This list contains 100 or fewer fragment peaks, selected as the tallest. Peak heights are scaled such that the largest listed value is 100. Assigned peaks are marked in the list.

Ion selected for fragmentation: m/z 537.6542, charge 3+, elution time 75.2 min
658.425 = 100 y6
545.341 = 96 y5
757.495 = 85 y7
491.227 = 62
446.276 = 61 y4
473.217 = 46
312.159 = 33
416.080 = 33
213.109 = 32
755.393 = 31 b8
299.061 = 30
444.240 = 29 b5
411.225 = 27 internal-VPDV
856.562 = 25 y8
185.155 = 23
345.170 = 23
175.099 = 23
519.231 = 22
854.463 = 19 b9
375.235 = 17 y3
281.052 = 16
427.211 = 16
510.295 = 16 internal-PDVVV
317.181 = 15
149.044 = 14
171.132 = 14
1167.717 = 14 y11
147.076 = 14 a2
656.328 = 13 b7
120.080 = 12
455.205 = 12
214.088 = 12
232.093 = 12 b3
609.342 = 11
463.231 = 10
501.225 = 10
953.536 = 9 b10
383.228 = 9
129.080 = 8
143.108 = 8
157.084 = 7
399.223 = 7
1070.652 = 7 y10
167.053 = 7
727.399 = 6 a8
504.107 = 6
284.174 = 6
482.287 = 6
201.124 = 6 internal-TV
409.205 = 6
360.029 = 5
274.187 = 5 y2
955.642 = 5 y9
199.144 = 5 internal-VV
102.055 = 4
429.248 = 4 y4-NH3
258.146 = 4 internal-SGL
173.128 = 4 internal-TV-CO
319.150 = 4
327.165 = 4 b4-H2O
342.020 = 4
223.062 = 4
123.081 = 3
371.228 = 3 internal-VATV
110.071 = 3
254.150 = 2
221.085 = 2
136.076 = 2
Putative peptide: SSGLVPDVVVIVATVR, 99%
Elemental formula: C72H127N19O22 | Mass error: +0.3 ppm | Share of listed intensity explained: 52% | Cleavages seen: 11 of 15 | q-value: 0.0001 | Order not fixed by the main ion series: S1-G3, L4-V5, V15-R16

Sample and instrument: Proteins were subjected to digestion with trypsin.